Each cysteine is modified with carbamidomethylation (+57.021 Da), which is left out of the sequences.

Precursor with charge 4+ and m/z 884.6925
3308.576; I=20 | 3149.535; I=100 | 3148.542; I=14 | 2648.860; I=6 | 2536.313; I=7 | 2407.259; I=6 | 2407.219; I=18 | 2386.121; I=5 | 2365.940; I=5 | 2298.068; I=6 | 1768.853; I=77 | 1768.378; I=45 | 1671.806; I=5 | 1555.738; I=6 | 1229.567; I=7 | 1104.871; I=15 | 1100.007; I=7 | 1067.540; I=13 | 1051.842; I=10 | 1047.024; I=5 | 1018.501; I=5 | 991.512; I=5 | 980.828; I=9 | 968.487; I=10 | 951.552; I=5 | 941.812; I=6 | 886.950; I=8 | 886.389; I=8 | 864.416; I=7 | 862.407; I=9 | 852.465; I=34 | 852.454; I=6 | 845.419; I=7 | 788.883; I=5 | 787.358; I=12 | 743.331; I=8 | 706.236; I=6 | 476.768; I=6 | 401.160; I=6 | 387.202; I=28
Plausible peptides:
1. LLCPDN(+0.98)TWKPVTEYKECHLAQVPSHAVVSR (confidence 0.50)
Measured neutral mass: 3534.741 Da
Matched peaks:
852.465 → y8
951.552 → y9
845.419 → y15++
2407.219 → y21
3149.535 → y27
387.202 → b3
1555.738 → b13
2386.121 → b19
862.407 → b21+++
1671.806 → y15-H2O
1047.024 → y18-NH3++
1768.378 → p++
743.331 → int. PDN(+0.98)TWK

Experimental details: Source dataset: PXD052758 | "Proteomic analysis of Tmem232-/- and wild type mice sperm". Source species: Mus musculus. The peptides come from proteins digested with trypsin. MS instrument: timsTOF Pro. The software merged each recognised isotope cluster into one peak at charge 1.